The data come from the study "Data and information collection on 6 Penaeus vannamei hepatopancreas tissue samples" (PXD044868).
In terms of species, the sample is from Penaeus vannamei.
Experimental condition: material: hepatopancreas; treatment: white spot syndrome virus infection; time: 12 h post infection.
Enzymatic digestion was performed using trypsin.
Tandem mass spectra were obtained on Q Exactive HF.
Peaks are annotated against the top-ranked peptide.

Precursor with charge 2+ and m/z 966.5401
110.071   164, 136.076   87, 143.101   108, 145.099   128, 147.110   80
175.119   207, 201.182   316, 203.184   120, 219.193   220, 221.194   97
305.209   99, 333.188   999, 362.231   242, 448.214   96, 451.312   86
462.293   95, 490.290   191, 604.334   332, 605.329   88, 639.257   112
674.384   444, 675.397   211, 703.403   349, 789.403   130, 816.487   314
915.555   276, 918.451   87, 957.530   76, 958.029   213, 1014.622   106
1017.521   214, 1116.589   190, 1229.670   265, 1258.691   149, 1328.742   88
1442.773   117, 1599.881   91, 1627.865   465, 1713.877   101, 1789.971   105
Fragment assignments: y(1) at 175.119; y(3) at 333.188; y(4) at 448.214; y(6) at 674.384; y(7) at 789.403; y(8) at 918.451; y(9) at 1017.521; y(10) at 1116.589; y(11) at 1229.670; y(12) at 1328.742; y(13) at 1442.773; b(1) at 362.231; b(2) at 490.290; b(3) at 604.334; b(4) at 703.403; b(5) at 816.487; b(6) at 915.555; b(7) at 1014.622; b(9) at 1258.691; b(12) at 1599.881; a(2) at 462.293; precursor-H2O^2 at 957.530; precursor-NH3^2 at 958.029
Best candidate: [iTRAQ8plex]-GQNVLVVEDIIDTGR
How sure: 0.99
Modified residues: an iTRAQ 8-plex tag on the N-terminus
Mass error: +1.3 ppm
Explained intensity: 67%
Source protein: Hypoxanthine phosphoribosyltransferase (C7M84_000127, A0A423TXE1)
Protein positions: 126-140
Protein's organism: Penaeus vannamei
Observed mass: 1931.066 Da